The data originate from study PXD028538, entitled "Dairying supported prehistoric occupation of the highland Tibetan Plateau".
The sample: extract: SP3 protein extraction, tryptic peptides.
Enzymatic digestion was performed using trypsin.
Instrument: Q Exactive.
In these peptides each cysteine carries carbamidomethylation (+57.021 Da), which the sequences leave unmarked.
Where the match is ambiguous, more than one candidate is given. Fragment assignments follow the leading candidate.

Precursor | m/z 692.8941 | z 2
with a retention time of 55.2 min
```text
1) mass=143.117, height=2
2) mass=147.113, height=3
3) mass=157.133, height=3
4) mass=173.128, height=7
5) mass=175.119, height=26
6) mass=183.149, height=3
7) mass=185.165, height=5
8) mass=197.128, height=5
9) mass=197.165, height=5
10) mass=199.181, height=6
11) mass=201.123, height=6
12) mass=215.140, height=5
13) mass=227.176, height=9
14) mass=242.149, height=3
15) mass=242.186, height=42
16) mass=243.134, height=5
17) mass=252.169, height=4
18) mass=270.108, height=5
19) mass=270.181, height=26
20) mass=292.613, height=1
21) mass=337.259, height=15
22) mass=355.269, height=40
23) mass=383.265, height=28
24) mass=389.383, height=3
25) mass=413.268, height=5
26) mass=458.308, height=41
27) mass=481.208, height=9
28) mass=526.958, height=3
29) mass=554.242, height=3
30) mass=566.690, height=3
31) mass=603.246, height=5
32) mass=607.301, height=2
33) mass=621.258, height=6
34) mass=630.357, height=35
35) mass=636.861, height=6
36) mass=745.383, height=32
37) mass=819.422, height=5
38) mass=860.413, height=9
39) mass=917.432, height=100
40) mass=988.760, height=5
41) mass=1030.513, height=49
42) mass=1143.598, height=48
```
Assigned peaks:
| m/z | ion |
|---|---|
| 917.432 | y9 |
| 1030.513 | y10 |
| 1143.598 | y11 |
| 242.186 | b2 |
| 458.308 | y4 |
| 355.269 | b3 |
| 630.357 | y6 |
| 745.383 | y7 |
| 175.119 | y1 |
| 337.259 | b3-H2O |
| 860.413 | y8 |
| 227.176 | internal LI |
| 199.181 | internal LI-CO |
Best candidate: IKLIGN[Deamidated]DGN[Deamidated]GLLR
Est. probability: 50%
Close rivals: IKLIGN[Deamidated]DGN[Deamidated]GILR (prob. 50%)
Mass alone cannot separate the I and L versions.
Observed mass: 1383.774 Da